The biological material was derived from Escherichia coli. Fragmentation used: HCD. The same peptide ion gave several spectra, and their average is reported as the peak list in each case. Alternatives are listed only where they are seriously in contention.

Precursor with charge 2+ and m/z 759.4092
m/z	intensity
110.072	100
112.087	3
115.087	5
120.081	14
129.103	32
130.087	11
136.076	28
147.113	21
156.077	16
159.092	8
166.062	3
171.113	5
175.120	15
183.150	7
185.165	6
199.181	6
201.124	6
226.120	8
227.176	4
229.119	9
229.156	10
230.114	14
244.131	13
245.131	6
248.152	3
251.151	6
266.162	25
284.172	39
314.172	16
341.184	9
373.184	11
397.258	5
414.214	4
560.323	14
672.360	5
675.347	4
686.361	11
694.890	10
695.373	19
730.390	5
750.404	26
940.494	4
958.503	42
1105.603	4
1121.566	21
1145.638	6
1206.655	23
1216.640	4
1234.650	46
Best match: ESRPFILDYLHK
Estimated confidence: 0.99
PTMs: none
Chemical formula: C71H108N18O19
Bonds covered: 8 of 11
Residues whose order the peaks leave open: S2-R3, P4-I6
Fragment matches:
110.072	100	H immonium
112.087	3	R-NH3 immonium
115.087	5	unknown
120.081	14	F immonium
129.103	32	y1-H2O
130.087	11	y1-NH3
136.076	28	Y immonium
147.113	21	y1
156.077	16	unknown
159.092	8	unknown
166.062	3	unknown
171.113	5	unknown
175.120	15	unknown
183.150	7	unknown
185.165	6	unknown
199.181	6	internal-IL-CO
201.124	6	internal-LD-CO
226.120	8	unknown
227.176	4	internal-IL
229.119	9	internal-LD
229.156	10	unknown
230.114	14	unknown
244.131	13	unknown
245.131	6	internal-PF
248.152	3	unknown
251.151	6	internal-LH
266.162	25	y2-H2O
284.172	39	y2
314.172	16	unknown
341.184	9	unknown
373.184	11	b3
397.258	5	y3
414.214	4	internal-YLH
560.323	14	y4
672.360	5	unknown
675.347	4	y5
686.361	11	b11++
694.890	10	y11++
695.373	19	unknown
730.390	5	b6
750.404	26	precursor-H2O++
940.494	4	b8-H2O
958.503	42	b8
1105.603	4	unknown
1121.566	21	b9
1145.638	6	y9
1206.655	23	a10
1216.640	4	b10-H2O
1234.650	46	b10